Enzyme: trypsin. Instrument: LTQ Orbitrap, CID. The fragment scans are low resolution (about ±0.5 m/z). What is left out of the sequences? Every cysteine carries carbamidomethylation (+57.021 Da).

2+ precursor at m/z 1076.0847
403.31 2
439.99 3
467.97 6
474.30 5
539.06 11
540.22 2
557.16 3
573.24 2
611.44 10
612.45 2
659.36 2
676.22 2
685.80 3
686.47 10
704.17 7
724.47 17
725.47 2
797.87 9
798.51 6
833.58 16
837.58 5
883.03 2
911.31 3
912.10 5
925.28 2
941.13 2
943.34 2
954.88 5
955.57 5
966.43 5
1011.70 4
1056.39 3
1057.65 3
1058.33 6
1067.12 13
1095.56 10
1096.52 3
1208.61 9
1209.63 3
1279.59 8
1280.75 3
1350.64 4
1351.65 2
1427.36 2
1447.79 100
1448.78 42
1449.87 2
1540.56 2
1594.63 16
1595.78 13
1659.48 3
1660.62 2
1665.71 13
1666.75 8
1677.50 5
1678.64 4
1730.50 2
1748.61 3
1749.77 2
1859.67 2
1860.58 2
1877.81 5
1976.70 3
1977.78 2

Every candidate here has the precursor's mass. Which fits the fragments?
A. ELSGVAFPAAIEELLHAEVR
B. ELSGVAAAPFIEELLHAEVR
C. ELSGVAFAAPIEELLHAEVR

Which one? A, ELSGVAFPAAIEELLHAEVR.

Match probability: 99%
Matched peaks: 403.31 y3, 474.30 y4, 611.44 y5, 724.47 y6, 837.58 y7, 966.43 y8, 1095.56 y9, 1208.61 y10, 1279.59 y11, 1350.64 y12, 1447.79 y13, 1594.63 y14, 797.87 y14^2+, 1665.71 y15, 833.58 y15^2+, 954.88 y18^2+, 1011.70 y19^2+, 557.16 b6, 704.17 b7, 943.34 b10, 1056.39 b11, 1877.81 b18, 539.06 b6-18, 686.47 b7-18, 1067.12 parent-18^2+, 540.22 b6-18 M+1, 612.45 y5 M+1, 725.47 y6 M+1, 1096.52 y9 M+1, 1209.63 y10 M+1, 1280.75 y11 M+1, 1351.65 y12 M+1, 1448.78 y13 M+1, 1595.78 y14 M+1, 1666.75 y15 M+1